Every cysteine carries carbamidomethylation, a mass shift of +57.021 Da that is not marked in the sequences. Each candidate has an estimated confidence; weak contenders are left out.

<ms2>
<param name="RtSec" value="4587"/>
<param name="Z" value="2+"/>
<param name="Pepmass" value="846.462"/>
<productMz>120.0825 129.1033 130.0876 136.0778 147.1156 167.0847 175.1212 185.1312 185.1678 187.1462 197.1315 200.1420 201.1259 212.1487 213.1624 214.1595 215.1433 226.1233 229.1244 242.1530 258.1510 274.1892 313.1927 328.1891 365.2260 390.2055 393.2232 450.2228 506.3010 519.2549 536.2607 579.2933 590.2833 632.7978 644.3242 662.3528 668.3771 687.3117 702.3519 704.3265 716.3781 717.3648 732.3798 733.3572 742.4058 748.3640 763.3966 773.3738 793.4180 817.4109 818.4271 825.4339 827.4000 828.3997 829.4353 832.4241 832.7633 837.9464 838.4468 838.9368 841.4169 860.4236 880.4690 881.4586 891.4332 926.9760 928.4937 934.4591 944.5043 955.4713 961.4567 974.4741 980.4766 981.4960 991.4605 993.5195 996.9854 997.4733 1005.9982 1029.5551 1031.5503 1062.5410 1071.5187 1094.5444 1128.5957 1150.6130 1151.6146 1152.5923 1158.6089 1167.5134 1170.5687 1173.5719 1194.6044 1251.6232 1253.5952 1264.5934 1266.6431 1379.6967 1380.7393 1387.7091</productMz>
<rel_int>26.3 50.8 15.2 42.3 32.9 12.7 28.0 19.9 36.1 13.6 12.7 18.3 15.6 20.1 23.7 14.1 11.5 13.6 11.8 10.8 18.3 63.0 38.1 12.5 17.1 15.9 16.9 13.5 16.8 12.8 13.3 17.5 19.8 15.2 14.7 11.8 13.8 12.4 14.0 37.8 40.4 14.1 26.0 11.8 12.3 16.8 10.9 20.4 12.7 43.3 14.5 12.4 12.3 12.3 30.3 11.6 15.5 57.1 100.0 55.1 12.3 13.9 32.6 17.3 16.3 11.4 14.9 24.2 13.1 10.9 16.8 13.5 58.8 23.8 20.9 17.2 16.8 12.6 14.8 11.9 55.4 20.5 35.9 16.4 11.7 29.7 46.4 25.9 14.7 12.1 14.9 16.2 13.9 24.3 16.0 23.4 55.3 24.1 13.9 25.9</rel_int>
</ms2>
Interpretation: LAQIDGTLSTIEFQR
Certainty: firm
Molecular formula: C74H122N20O25
Theoretical neutral mass: 1690.8890 Da
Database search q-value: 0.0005
Measured neutral mass: 1690.909 Da
Annotated peaks:
y1 175.1212
y4 579.2933
y6 793.4180
y7 880.4690
y8 993.5195
y10 1151.6146
y11 1266.6431
y12 1379.6967
b2 185.1312
b3 313.1927
b9-H2O 881.4586
parent-NH3++ 837.9464
immonium F 120.0825
parent-NH3++ iso1 838.4468

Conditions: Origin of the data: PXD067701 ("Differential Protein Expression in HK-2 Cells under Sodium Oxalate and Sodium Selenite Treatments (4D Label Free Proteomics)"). This one is from Homo sapiens. Recorded for this sample: strain: HK-2; material: cells. The digestion used trypsin. The instrument in this experiment was Q Exactive; ions were fragmented by HCD.